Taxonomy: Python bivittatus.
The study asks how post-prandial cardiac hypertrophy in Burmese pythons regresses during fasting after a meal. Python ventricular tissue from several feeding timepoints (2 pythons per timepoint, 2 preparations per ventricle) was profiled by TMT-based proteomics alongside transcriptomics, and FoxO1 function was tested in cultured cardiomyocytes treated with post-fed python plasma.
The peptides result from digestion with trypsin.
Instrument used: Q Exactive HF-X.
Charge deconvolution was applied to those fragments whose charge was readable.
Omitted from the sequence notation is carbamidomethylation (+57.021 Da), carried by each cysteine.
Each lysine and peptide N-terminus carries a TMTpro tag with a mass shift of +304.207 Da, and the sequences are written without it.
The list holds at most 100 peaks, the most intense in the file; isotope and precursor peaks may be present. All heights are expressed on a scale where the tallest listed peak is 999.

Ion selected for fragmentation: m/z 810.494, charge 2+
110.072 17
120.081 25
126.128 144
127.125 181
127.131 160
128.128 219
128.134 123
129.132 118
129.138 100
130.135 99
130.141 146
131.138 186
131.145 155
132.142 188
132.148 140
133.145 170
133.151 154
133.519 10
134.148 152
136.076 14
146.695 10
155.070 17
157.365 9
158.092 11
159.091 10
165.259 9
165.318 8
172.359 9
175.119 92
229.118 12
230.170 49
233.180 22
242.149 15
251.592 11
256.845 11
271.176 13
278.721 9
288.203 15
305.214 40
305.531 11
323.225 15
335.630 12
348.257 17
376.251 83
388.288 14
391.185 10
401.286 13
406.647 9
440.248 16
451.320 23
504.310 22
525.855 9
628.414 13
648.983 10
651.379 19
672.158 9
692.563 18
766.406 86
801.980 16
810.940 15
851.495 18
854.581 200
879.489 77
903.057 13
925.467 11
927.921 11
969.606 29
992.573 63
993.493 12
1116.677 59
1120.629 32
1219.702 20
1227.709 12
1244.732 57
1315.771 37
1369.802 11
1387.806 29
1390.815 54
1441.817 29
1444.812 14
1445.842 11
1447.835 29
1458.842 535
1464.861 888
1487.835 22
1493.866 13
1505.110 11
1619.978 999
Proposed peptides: {"AQFDLLQVLLR": "very strong, 99%"}
Modified residues: only the fixed ones; Matched intensity: 68%; Residues the ladder does not order: none
Ions assigned: imm. F = 120.081, tag reporter = 126.128, tag reporter = 127.125, tag reporter = 127.131, tag reporter = 128.128, tag reporter = 128.134, tag reporter = 129.132, tag reporter = 129.138, tag reporter = 130.135, tag reporter = 130.141, tag reporter = 131.138, tag reporter = 131.145, tag reporter = 132.142, tag reporter = 132.148, tag reporter = 133.145, tag reporter = 133.151, tag reporter = 134.148, y1-NH3 = 158.092, y1 = 175.119, y2-NH3 = 271.176, y2 = 288.203, tag ion = 305.214, a1 = 348.257, b1 = 376.251, y3 = 401.286, b2 = 504.310, y5 = 628.414, b3 = 651.379, b4 = 766.406, precursor-NH3(2+) = 801.980, a5 = 851.495, y7 = 854.581, b5 = 879.489, y8 = 969.606, b6 = 992.573, y9 = 1116.677, b7 = 1120.629, b8 = 1219.702, y10-NH3 = 1227.709, y10 = 1244.732, precursor = 1619.978